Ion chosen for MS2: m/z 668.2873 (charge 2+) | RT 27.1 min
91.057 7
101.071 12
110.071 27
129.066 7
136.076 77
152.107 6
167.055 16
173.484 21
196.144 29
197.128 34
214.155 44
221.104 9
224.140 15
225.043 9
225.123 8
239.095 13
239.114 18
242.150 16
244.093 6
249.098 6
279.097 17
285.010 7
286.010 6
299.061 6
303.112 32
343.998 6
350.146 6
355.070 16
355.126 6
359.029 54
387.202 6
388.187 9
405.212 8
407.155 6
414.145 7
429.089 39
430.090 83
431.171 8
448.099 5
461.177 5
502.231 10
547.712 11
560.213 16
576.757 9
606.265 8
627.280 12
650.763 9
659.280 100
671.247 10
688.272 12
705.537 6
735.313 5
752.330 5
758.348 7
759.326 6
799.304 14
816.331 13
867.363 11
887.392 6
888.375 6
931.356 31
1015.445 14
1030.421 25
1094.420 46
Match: QLYDQQEQHM(+15.99)
How sure: 0.99
Next best: nothing close
Modifications: oxidation on M10 | Molecular formula: C55H82N16O21S | Theoretical neutral mass: 1334.5561 Da | Bonds covered: 7 of 9 | From protein: Protein Mdm4 (MDM4, O15151) | Protein positions: 64-73 | Organism: Homo sapiens | Order taken from the database: Q1-L2, H9-M10
Interpreted peaks:
a1 101.071
imm(H) 110.071
imm(Y) 136.076
a2 214.155
b2-18 224.140
b2-17 225.123
y2-64 239.114
b2 242.150
int(DQ) 244.093
int(YD) 279.097
y2 303.112
b3-18 387.202
b3-17 388.187
b3 405.212
int(YDQ) 407.155
y3-17 414.145
y3 431.171
b4-18 502.231
y8^2 547.712
y4 560.213
b9-18^2 576.757
parent-18^2 659.280
y5-17 671.247
y5 688.272
y6-64 752.330
b6-18 758.348
b6-17 759.326
y6-17 799.304
y6 816.331
y7-64 867.363
b7-18 887.392
b7-17 888.375
y7 931.356
b8-18 1015.445
y8-64 1030.421
y8 1094.420

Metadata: Organism of origin: Homo sapiens. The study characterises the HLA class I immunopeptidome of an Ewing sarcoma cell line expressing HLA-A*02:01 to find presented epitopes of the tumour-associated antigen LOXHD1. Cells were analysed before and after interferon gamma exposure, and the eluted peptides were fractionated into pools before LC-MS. The sample: run type: fraction series; strain: SK-N-MC expressing HLA-A*02:01; material: cells; health: Ewing sarcoma; treatment: interferon gamma; dose: 100 IU/mL; time: 24 h; extract: HLA class I peptides (bb7.2 immunoprecipitation); fraction: 2. Note that the peptides were measured with no protease digestion. For these measurements the instrument was Orbitrap Fusion and fragmentation was done by HCD.